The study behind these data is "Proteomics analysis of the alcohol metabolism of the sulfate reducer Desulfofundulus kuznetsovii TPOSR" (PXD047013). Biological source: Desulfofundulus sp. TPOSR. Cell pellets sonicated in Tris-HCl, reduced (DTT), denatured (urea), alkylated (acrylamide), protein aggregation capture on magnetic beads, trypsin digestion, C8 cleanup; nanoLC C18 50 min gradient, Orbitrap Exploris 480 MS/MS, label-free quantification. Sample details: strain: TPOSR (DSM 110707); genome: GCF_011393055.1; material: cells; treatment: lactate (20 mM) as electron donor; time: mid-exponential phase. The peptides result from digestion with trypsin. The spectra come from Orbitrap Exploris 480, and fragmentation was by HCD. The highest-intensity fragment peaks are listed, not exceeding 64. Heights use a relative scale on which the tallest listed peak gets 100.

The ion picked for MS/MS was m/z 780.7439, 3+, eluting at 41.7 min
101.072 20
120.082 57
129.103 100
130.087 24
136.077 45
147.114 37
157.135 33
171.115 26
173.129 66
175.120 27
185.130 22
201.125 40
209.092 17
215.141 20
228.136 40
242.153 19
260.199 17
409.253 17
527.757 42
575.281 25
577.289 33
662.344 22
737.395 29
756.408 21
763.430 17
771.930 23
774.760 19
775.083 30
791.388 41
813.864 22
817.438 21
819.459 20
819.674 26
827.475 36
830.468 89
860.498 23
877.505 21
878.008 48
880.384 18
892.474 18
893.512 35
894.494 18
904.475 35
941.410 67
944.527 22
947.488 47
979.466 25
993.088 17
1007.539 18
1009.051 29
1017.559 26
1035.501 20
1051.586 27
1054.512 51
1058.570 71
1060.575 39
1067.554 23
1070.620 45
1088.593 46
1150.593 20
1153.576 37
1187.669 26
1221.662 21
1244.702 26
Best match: RQPSADNGDIVVALLEDEATVK (prob. 90%)
Mods: none | Chemical formula: C99H166N28O37 | Calculated monoisotopic mass: 2339.1969 Da | Precursor error: +5.6 ppm | Bonds covered: 9 of 21 | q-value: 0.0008 | Order taken from the database: R1-D9, D17-V21
Annotated peaks: 129.103: y1-H2O, 941.410: b9, 1054.512: b10, 1088.593: y10, 527.757: b10(2+), 791.388: y7, 201.125: y4-NH3(2+), 1153.576: b11, 147.114: y1, 904.475: y8, 577.289: b11(2+), 775.083: parent-NH3(3+), 1017.559: y9, 1187.669: y11, 130.087: y1-NH3, 662.344: y6, 101.072: immonium Q